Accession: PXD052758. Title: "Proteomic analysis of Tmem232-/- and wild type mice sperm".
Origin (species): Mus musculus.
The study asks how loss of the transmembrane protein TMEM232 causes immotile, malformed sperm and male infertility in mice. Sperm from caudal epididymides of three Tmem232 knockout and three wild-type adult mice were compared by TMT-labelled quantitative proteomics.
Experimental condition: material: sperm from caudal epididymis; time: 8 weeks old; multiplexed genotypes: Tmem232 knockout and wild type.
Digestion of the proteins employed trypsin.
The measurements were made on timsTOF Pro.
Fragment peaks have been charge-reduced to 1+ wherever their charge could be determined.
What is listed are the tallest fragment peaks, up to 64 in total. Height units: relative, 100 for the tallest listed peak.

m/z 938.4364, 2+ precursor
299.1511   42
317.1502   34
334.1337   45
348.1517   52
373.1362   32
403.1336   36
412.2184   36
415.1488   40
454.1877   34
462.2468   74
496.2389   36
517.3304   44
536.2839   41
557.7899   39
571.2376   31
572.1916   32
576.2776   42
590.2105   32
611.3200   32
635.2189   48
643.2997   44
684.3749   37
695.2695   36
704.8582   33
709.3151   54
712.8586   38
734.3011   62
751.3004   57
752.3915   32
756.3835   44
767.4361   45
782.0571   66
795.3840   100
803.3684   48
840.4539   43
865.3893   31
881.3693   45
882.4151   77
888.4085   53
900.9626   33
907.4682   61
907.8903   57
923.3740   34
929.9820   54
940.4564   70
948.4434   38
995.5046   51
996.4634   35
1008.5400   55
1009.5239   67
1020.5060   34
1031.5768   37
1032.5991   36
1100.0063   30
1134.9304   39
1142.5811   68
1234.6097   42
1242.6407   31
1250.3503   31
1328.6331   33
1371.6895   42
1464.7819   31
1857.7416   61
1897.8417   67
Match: FDGGEEVFLSGEFN(deam)SLK (tentative)
Observed mass: 1874.858 Da
Fragment annotation:
299.1511   42 <unknown>
317.1502   34 <unknown>
334.1337   45 <unknown>
348.1517   52 <unknown>
373.1362   32 <unknown>
403.1336   36 <unknown>
412.2184   36 <unknown>
415.1488   40 <unknown>
454.1877   34 <unknown>
462.2468   74 <y4>
496.2389   36 <unknown>
517.3304   44 <unknown>
536.2839   41 <unknown>
557.7899   39 <unknown>
571.2376   31 <unknown>
572.1916   32 <unknown>
576.2776   42 <unknown>
590.2105   32 <unknown>
611.3200   32 <unknown>
635.2189   48 <b6>
643.2997   44 <unknown>
684.3749   37 <unknown>
695.2695   36 <unknown>
704.8582   33 <unknown>
709.3151   54 <unknown>
712.8586   38 <unknown>
734.3011   62 <b7>
751.3004   57 <unknown>
752.3915   32 <unknown>
756.3835   44 <unknown>
767.4361   45 <unknown>
782.0571   66 <unknown>
795.3840   100 <y7>
803.3684   48 <unknown>
840.4539   43 <unknown>
865.3893   31 <y8-17>
881.3693   45 <b8>
882.4151   77 <y8>
888.4085   53 <unknown>
900.9626   33 <unknown>
907.4682   61 <unknown>
907.8903   57 <unknown>
923.3740   34 <unknown>
929.9820   54 <unknown>
940.4564   70 <unknown>
948.4434   38 <unknown>
995.5046   51 <y9>
996.4634   35 <unknown>
1008.5400   55 <unknown>
1009.5239   67 <unknown>
1020.5060   34 <unknown>
1031.5768   37 <unknown>
1032.5991   36 <unknown>
1100.0063   30 <unknown>
1134.9304   39 <unknown>
1142.5811   68 <y10>
1234.6097   42 <unknown>
1242.6407   31 <unknown>
1250.3503   31 <unknown>
1328.6331   33 <unknown>
1371.6895   42 <unknown>
1464.7819   31 <unknown>
1857.7416   61 <unknown>
1897.8417   67 <unknown>